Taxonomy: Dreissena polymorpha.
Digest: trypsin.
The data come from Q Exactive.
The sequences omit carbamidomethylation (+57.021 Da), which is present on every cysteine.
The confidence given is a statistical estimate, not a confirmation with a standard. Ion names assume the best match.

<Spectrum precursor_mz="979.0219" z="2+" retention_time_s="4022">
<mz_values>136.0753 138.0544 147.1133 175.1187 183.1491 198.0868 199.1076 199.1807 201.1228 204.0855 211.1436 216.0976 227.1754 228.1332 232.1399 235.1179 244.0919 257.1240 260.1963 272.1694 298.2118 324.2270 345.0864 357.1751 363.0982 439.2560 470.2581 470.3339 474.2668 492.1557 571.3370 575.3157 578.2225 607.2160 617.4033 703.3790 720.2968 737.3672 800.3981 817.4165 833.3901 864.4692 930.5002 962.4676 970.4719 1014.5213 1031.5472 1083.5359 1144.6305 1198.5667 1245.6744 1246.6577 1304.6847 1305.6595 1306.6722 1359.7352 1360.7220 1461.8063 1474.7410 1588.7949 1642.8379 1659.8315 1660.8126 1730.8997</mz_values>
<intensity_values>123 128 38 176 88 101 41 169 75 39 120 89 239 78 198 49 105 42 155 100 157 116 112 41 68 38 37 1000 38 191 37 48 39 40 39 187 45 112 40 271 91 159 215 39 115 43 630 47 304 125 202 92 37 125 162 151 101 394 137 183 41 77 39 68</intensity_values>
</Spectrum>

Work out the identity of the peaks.
175.1187 → y1
232.1399 → y2
474.2668 → y4
575.3157 → y5
703.3790 → y7
817.4165 → y8
930.5002 → y9
1031.5472 → y10
1144.6305 → y11
1245.6744 → y12
1359.7352 → y13
1474.7410 → y14
1588.7949 → y15
1659.8315 → y16
227.1754 → b2
298.2118 → b3
800.3981 → y8-NH3
1014.5213 → y10-NH3
199.1807 → a2
198.0868 → int NT-H2O
216.0976 → int NT
228.1332 → int LN
257.1240 → int AAN

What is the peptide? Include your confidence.
LLAANDNTITLNGATLEGR
P(correct): 99%